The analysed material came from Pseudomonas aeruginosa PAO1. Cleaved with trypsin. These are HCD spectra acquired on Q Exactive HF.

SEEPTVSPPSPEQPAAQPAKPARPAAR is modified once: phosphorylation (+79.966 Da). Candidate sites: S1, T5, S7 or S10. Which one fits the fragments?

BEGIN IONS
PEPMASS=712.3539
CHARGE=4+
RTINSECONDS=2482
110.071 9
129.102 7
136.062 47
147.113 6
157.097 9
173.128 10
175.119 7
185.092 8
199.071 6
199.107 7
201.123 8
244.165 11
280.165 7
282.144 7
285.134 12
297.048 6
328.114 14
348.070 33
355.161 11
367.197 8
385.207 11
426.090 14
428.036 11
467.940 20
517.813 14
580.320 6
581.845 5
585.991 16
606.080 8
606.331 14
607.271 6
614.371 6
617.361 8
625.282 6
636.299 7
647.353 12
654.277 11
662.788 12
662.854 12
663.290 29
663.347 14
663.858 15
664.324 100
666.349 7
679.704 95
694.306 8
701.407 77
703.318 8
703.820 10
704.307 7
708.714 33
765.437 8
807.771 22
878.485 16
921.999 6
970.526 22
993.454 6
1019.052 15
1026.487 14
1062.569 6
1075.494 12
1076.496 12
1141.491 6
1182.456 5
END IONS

The position is S1, as in S(ph)EEPTVSPPSPEQPAAQPAKPARPAAR. The evidence from b(2) at 297.048, b(3) at 426.090 and y(24)^3 at 807.771 fits S1 and not T5. S1, not S7, is consistent with b(3) at 426.090, y(21)^3 at 708.714 and y(24)^3 at 807.771. Supporting ion data: y(20)^3 at 679.704, y(21)^3 at 708.714 and y(19)^2 at 970.526. Fit: S1, not S10.

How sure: 99%
Assigned peaks: 679.704 (y(20)^3); 701.407 (y(14)^2); 708.714 (y(21)^3); 970.526 (y(19)^2); 807.771 (y(24)^3); 467.940 (y(14)^3); 585.991 (y(17)^3); 878.485 (y(17)^2); 1019.052 (y(20)^2); 517.813 (y(10)^2); 328.114 (b(3)-H3PO4); 426.090 (b(3)); 606.331 (y(24)^4 13C); 647.353 (y(19)^3); 385.207 (internal PTVS); 355.161 (internal PEQ); 173.128 (internal TV-CO); 157.097 (internal SP-CO); 185.092 (internal SP); 606.080 (y(24)^4); 617.361 (y(12)^2); 765.437 (y(15)^2); 201.123 (internal TV); 175.119 (y(1)); 636.299 (internal PPSPEQ); 199.107 (internal PT); 282.144 (internal SPP); 1062.569 (y(21)^2); 625.282 (b(6)-H3PO4); 921.999 (y(18)^2); 199.071 (b(2)-H3PO4); 993.454 (b(10)-H3PO4); 297.048 (b(2)); 581.845 (y(11)^2)